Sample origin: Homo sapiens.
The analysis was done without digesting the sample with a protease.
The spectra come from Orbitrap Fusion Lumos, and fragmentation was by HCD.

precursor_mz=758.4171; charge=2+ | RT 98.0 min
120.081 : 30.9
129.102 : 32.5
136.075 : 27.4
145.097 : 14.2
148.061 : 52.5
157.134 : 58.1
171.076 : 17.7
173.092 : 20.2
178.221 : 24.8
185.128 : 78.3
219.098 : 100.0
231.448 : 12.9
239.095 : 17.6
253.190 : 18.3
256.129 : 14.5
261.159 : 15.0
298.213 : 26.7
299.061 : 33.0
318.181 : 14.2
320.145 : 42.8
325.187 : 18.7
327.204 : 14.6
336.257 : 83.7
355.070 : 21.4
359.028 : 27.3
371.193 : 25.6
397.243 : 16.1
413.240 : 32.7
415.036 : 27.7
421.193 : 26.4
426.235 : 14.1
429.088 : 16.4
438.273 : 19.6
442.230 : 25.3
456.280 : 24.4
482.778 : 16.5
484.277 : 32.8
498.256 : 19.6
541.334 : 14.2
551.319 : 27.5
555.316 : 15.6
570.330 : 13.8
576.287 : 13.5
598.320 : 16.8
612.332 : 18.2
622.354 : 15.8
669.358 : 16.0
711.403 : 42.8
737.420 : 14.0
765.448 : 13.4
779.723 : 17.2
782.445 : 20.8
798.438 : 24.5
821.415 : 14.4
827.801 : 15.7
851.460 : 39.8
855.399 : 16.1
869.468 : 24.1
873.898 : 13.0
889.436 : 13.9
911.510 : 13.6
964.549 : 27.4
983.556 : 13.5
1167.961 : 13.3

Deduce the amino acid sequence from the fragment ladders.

The precursor ion (m/z 758.4171, charge 2+) has a neutral mass of 1514.820 Da.

y series, C-terminal residue first, counted from water plus a proton (19.018):
y1 148.061: +129.043 = E
y2 219.098: +71.037 = A
y3 320.145: +101.047 = T
y4 421.193: +101.048 = T
What is left from the last y ion to MH+: 1094.63 = a stretch of undetermined residues

b ladder from the N-terminus, baseline proton = 1.007:
b2 185.128: +184.121 = a mass that would fit A + L/I
b3 298.213: +113.085 = L/I
b4 413.240: +115.027 = D
b5 484.277: +71.037 = A
b6 555.316: +71.039 = A
b7 612.332: +57.016 = G
b8 711.403: +99.071 = V
b9 782.445: +71.042 = A
b10 869.468: +87.023 = S

b 869.468 plus y 421.193 differs from the neutral mass plus two protons by 226.17 = perhaps L/I + L/I

Together the steps give <gap 184.121>LDAAGVAS<gap 226.17>TTAE, with each open stretch written as its mass. L stands for leucine or isoleucine, which have the same mass.

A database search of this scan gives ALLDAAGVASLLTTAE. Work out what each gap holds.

184.121: AL, 184.121 by calculation
226.17: LL, 226.168 by calculation
Its calculated mass is 1514.819 Da, and the precursor gives 1514.820.

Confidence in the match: very strong, 99%
Peak identities:
148.061 y1
157.134 a2
185.128 b2
219.098 y2
298.213 b3
320.145 y3
371.193 int. LDAA
413.240 b4
421.193 y4
456.280 a5
484.277 b5
555.316 b6
612.332 b7
711.403 b8
782.445 b9
851.460 b10-H2O
869.468 b10
964.549 b11-H2O